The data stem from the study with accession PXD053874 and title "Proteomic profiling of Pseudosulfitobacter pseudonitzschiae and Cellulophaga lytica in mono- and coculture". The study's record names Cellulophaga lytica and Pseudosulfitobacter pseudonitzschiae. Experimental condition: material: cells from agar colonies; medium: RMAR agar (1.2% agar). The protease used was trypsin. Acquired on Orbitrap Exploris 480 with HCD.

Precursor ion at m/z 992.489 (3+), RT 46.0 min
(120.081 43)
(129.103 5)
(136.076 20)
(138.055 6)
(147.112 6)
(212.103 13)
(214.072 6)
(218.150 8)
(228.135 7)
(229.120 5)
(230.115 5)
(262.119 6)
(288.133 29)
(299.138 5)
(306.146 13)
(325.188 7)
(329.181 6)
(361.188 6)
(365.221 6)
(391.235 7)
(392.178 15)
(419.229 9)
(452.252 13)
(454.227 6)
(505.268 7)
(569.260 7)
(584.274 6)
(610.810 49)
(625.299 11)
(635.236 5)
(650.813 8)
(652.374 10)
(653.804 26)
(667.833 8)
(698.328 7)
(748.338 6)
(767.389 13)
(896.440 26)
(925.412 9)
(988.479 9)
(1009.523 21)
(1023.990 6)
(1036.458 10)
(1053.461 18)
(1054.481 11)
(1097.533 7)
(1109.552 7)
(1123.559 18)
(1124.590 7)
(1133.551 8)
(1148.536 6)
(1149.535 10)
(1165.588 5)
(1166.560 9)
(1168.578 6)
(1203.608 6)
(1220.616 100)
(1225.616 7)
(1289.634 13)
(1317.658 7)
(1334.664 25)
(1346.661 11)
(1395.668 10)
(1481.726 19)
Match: ASFINDNYQITGAVFNPNLEDSLSFAK [very strong, 99%]
Modified residues: none
Elemental formula: C134H199N33O44
Calculated mass: 2974.4349 Da
Matched intensity: 73%
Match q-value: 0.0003
Source protein: Oxidoreductase domain protein (Celly_1665, F0RAT3)
Taxon: Cellulophaga lytica
Peptide ends: one end was not made by the enzyme
Stretches of unproven order: A1-F3, N5-Y8, T11-A13, S22-L23
Peak labels:
y1 +K: 147.112
y2 +A: 218.150
y3 +F: 365.221
y4 +S: 452.252
y6 +SL: 652.374
y7 +D: 767.389
y8 +E: 896.440
y9 +L: 1009.523
y9²⁺: 505.268
y10 +N: 1123.559
y11 +P: 1220.616
y11²⁺: 610.810
y12 +N: 1334.664
y12²⁺: 667.833
y13 +F: 1481.726
b3 +ASF: 306.146
b4 +I: 419.229
b8: 925.412
b9 +Q: 1053.461
b10 +I: 1166.560
b13 +TGA: 1395.668
y1-H2O: 129.103
y11-NH3: 1203.608
y12-NH3: 1317.658
b3-H2O: 288.133
b10-H2O: 1148.536
b10-NH3: 1149.535
a4: 391.235
int(NP): 212.103
int(IN): 228.135
int(TGA): 230.115
int(FN): 262.119
int(PNL): 325.188
int(TGAV): 329.181
int(VFN): 361.188
int(PNLED): 569.260
immonium F: 120.081
immonium Y: 136.076